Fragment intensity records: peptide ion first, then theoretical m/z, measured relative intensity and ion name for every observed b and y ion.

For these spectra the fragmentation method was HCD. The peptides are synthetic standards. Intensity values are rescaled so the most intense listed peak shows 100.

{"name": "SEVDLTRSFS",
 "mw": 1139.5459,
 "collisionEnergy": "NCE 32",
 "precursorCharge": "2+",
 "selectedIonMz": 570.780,
 "mass_to_charge": [825.410, 217.082, 924.479, 710.383, 597.299, 253.118, 888.442, 431.177, 496.251, 316.150, 801.410, 106.050],
 "ab": [100, 87, 69, 49, 32, 16, 11, 7, 7, 5, 5, 3],
 "annotation": ["y_7", "b_2", "y_8", "y_6", "y_5", "y_2", "b_8", "b_4", "y_4", "b_3", "b_7", "y_1"]}

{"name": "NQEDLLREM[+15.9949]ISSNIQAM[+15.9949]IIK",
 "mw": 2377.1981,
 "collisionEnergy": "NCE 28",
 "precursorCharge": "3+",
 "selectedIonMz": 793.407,
 "mass_to_charge": [1068.556, 243.109, 1004.034, 719.412, 946.539, 1120.603, 147.113, 573.266, 1033.571, 833.437, 832.496, 591.353, 889.979, 1132.585, 260.197, 372.151, 673.324, 830.404, 487.178, 869.448, 373.281, 520.316, 600.262, 1233.687],
 "ab": [100, 64, 47, 38, 32, 30, 28, 26, 26, 23, 21, 19, 19, 17, 15, 13, 13, 9, 6, 6, 4, 4, 4, 4],
 "annotation": ["y_18 2+", "b_2", "y_17 2+", "y_6", "y_8", "y_10", "y_1", "b_9 2+", "y_9", "y_14 2+", "y_7", "y_5", "y_15 2+", "y_19 2+", "y_2", "b_3", "b_11 2+", "b_14 2+", "b_4", "b_7", "y_3", "y_4", "b_5", "y_11"]}

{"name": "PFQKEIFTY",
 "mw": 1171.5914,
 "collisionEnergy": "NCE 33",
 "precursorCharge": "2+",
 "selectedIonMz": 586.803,
 "mass_to_charge": [283.129, 182.081, 245.128, 373.187, 630.325, 743.409, 890.477, 501.282, 800.419, 496.266, 928.477, 1075.546, 430.197, 991.525, 372.208, 445.742, 315.666, 464.742],
 "ab": [100, 82, 39, 39, 33, 27, 22, 17, 10, 9, 8, 8, 7, 7, 5, 5, 3, 2],
 "annotation": ["y_2", "y_1", "b_2", "b_3", "b_5", "b_6", "b_7", "b_4", "y_6", "b_8 2+", "y_7", "y_8", "y_3", "b_8", "b_6 2+", "b_7 2+", "b_5 2+", "y_7 2+"]}

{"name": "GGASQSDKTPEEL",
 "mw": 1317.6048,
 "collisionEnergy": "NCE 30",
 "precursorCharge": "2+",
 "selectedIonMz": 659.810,
 "mass_to_charge": [487.240, 832.380, 918.441, 1058.475, 273.119, 186.087, 132.102, 831.409, 594.262, 261.145, 588.288, 401.178, 1187.517, 731.332, 529.741, 1046.500, 716.383, 1133.532, 603.237, 465.220, 115.050, 390.187, 416.693, 523.754, 567.270, 929.432, 631.299],
 "ab": [100, 96, 70, 45, 36, 31, 30, 23, 22, 18, 18, 16, 15, 13, 12, 12, 10, 9, 8, 5, 4, 4, 3, 3, 3, 3, 1],
 "annotation": ["y_4", "b_9", "y_8", "b_11", "b_4", "b_3", "y_1", "y_7", "b_12 2+", "y_2", "y_5", "b_5", "b_12", "b_8", "b_11 2+", "y_9", "y_6", "y_10", "b_7", "b_10 2+", "b_2", "y_3", "b_9 2+", "y_9 2+", "y_10 2+", "b_10", "y_12 2+"]}

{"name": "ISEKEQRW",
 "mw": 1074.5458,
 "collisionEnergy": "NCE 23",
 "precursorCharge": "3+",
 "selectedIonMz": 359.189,
 "mass_to_charge": [481.738, 373.701, 438.222, 618.299, 746.394, 489.257],
 "ab": [100, 8, 6, 6, 4, 3],
 "annotation": ["y_7 2+", "y_5 2+", "y_6 2+", "y_4", "y_5", "y_3"]}

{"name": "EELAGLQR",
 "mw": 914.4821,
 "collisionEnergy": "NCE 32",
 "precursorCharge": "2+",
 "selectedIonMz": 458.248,
 "mass_to_charge": [544.320, 473.283, 657.404, 259.092, 175.119, 303.178, 416.262, 786.447, 372.177, 500.235, 272.664],
 "ab": [100, 95, 51, 24, 12, 12, 10, 4, 3, 2, 1],
 "annotation": ["y_5", "y_4", "y_6", "b_2", "y_1", "y_2", "y_3", "y_7", "b_3", "b_5", "y_5 2+"]}